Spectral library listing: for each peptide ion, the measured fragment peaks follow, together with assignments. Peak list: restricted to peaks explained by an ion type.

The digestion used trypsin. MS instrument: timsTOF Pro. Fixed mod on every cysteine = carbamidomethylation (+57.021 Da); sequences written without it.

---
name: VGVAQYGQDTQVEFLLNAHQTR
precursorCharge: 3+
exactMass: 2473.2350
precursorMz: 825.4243
mzs: [256.16, 404.22, 541.29, 541.31, 612.32, 614.82, 618.33, 709.33, 726.36, 839.45, 952.53, 1099.60, 1228.64, 1327.71, 1799.91, 1856.93, 2001.97, 2019.98, 2131.03, 2219.08, 2474.25]
intensities: [7, 16, 20, 6, 32, 6, 12, 11, 75, 74, 36, 33, 27, 11, 16, 60, 14, 100, 46, 38, 35]
annotation: ["b3", "y3", "y4", "y9-18(2+)", "y5", "y10(2+)", "b6", "y6-17", "y6", "y7", "y8", "y9", "y10", "y11", "y15", "y16", "y17-18", "y17", "y18-17", "y19", "precursor"]
Confidence: 99%

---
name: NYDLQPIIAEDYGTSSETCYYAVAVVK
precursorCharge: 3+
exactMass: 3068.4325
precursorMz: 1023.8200
mzs: [278.11, 393.14, 416.29, 506.22, 515.35, 524.30, 558.20, 586.39, 617.25, 634.28, 639.33, 686.33, 749.46, 826.40, 844.42, 912.52, 929.51, 940.47, 957.50, 1028.54, 1047.97, 1072.55, 1113.51, 1157.58, 1173.60, 1218.58, 1389.67, 1458.69, 1476.71, 1797.84, 2024.89, 2041.89, 2112.95, 2208.02, 2226.02, 2418.16, 2436.16, 2546.21, 2564.21]
intensities: [9, 33, 25, 27, 9, 6, 8, 21, 7, 100, 10, 6, 31, 7, 36, 27, 17, 11, 66, 14, 6, 39, 20, 13, 49, 50, 25, 9, 25, 12, 8, 10, 49, 8, 24, 43, 94, 28, 13]
annotation: ["b2", "b3", "y4", "b4", "y5", "int PIIAE", "int CYYA", "y6", "b5-17", "b5", "int PIIAED", "y12-18(2+)", "y7", "b7-18", "b7", "y8", "a8", "b8-17", "b8", "b9", "y19-18(2+)", "y9", "y20(2+)", "b10", "y10", "y22(2+)", "y12", "y13-18", "y13", "y16", "y18-17", "y18", "y19", "y20-18", "y20", "y22-18", "y22", "y23-18", "y23"]
Confidence: 99%